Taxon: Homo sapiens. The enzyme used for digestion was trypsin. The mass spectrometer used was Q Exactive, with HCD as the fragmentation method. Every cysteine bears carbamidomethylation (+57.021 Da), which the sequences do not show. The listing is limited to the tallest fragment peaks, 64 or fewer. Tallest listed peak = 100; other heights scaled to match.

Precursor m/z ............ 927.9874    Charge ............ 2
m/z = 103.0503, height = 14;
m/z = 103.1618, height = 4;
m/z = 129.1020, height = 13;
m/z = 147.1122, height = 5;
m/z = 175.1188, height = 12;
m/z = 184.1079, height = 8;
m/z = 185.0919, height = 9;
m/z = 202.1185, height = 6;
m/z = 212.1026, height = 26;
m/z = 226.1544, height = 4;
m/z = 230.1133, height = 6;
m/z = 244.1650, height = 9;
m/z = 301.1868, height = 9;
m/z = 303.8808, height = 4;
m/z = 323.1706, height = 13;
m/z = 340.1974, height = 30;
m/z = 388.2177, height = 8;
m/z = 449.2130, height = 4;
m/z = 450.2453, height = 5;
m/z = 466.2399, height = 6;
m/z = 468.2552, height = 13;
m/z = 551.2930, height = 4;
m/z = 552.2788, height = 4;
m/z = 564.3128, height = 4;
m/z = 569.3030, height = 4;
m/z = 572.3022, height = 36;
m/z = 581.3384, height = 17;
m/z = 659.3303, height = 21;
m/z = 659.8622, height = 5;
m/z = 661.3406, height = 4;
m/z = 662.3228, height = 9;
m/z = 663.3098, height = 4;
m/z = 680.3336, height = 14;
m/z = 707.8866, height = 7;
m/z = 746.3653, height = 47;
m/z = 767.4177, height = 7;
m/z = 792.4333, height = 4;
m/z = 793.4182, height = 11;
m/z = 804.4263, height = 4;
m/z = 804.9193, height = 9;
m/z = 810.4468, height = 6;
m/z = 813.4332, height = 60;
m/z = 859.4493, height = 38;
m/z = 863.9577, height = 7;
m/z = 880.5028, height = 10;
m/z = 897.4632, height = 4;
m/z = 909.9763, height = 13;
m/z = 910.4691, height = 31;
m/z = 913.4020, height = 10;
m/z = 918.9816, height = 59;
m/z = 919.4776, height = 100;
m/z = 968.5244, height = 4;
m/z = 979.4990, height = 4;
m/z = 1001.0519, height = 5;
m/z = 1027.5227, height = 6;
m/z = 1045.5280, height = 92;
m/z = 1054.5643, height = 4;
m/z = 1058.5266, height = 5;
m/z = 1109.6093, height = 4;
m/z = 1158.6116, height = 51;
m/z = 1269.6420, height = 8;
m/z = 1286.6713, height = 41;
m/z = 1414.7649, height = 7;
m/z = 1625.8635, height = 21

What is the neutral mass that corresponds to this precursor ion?
Computed: 1853.960 Da. Method: (m/z − 1.00728) × 2.

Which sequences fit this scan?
{"QTPNKQIWLSSPSSGPK": 0.99}

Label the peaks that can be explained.
147.1122: y1, 244.1650: y2, 301.1868: y3, 388.2177: y4, 572.3022: y6, 659.3303: y7, 746.3653: y8, 859.4493: y9, 1045.5280: y10, 1158.6116: y11, 1286.6713: y12, 1414.7649: y13, 707.8866: y13 2+, 1625.8635: y15, 813.4332: y15 2+, 863.9577: y16 2+, 230.1133: b2, 569.3030: b5, 810.4468: b7, 1109.6093: b9, 129.1020: y1-H2O, 226.1544: y2-H2O, 1027.5227: y10-H2O, 1269.6420: y12-NH3, 804.4263: y15-H2O 2+, 804.9193: y15-NH3 2+, 212.1026: b2-H2O, 551.2930: b5-H2O, 552.2788: b5-NH3, 680.3336: b6-NH3, 792.4333: b7-H2O, 793.4182: b7-NH3, 979.4990: b8-NH3, 202.1185: a2, 918.9816: precursor-H2O 2+, 919.4776: precursor-NH3 2+, 185.0919: internal SP, 340.1974: internal PNK, 468.2552: internal PNKQ, 581.3384: internal PNKQI, 767.4177: internal PNKQIW

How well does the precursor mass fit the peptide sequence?
Theory gives m/z 927.9891; the error is then -1.8 ppm.

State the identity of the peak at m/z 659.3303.
m/z 659.3303 = y7; the last 7 residues (SPSSGPK), charge 1+.